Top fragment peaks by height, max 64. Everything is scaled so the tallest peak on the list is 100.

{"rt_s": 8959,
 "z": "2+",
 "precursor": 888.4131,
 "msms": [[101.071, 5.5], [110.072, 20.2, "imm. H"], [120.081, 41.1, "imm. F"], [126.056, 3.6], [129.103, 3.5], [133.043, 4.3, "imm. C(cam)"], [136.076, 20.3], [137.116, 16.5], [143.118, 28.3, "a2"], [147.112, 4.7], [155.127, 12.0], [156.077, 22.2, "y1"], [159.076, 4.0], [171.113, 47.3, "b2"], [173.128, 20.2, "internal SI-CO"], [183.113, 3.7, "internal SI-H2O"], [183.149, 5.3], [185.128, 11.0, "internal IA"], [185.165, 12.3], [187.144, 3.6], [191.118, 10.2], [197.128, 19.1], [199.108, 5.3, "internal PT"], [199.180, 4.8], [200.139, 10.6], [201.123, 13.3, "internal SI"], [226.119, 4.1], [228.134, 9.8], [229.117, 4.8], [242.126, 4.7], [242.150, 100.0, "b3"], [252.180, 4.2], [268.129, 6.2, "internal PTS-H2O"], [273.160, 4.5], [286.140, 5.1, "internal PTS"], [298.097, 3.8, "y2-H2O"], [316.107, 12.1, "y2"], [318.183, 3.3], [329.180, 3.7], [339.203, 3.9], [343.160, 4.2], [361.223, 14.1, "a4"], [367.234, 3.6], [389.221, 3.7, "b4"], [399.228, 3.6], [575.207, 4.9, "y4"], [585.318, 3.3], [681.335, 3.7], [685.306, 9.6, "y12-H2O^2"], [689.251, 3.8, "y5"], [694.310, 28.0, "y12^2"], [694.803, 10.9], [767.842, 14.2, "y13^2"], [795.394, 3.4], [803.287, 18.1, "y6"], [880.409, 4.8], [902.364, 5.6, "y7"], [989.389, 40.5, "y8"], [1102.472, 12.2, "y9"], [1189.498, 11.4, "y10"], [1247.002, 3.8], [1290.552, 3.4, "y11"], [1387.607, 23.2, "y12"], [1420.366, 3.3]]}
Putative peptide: GIAFPTSISVNNC[+57.0215]VC[+57.0215]H, probability 0.99
Mods: carbamidomethylation on C13 and carbamidomethylation on C15; Formula: C75H118N22O24S2; Precursor mass error: -0.8 ppm; Bond coverage: 13 of 15; Organism: Homo sapiens; Precursor neutral mass: 1774.812 Da; Stretches of unproven order: G1-I2, C13-V14

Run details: Sampled organism(s): Homo sapiens. Ions fragmented via HCD.